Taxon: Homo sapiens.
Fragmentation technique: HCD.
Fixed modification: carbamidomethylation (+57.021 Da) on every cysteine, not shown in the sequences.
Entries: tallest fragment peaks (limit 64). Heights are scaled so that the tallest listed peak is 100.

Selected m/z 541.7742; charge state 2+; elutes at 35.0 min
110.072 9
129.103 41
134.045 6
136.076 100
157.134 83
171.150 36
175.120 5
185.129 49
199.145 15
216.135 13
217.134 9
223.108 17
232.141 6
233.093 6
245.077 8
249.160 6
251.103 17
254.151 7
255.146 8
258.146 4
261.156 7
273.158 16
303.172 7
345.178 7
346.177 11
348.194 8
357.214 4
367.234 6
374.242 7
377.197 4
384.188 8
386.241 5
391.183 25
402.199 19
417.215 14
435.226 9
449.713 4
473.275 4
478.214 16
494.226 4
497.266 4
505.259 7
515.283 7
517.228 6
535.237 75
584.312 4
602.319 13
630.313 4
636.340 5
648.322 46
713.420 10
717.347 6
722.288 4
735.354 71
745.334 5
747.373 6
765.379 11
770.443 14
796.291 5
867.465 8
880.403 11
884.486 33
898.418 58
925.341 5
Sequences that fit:
- ALYSLGSKED (99%)
Modified residues: none | Calculated monoisotopic mass: 1081.5292 Da | Precursor mass error: +4.3 ppm | Backbone bonds with an ion: 7 of 9 | Source protein: ADP-ribosylhydrolase ARH1 (ADPRH, P54922) | Observed mass: 1081.534 Da | Order not shown by the fragments: A1-L2, K8-E9
Assigned peaks:
- y1, 134.045
- immonium Y, 136.076
- a2, 157.134
- b2, 185.129
- int. SK, 216.135
- int. YS-CO, 223.108
- int. YS-H2O, 233.093
- y2-H2O, 245.077
- int. YS, 251.103
- int. GSK-H2O, 255.146
- int. KE, 258.146
- int. GSK, 273.158
- int. SKE, 345.178
- b3, 348.194
- int. LGSK, 386.241
- y3, 391.183
- int. GSKE, 402.199
- b4-H2O, 417.215
- b4, 435.226
- y8^2, 449.713
- y4, 478.214
- y5-H2O, 517.228
- y5, 535.237
- y6-H2O, 630.313
- y6, 648.322
- y7-H2O, 717.347
- y7, 735.354
- y8-H2O, 880.403
- y8, 898.418